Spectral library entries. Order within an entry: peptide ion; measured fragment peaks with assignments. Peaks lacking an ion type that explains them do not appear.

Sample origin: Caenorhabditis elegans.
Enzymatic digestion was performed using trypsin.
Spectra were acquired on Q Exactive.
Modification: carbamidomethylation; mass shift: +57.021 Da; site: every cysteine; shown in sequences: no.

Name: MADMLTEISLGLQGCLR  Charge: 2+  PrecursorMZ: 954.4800
175.119 → 13 y(1)
318.111 → 70 b(3)
633.312 → 19 y(5)
803.416 → 83 y(7)
1003.533 → 98 y(9)
1116.618 → 62 y(10)
1346.711 → 100 y(12)
Reliability: good, 90%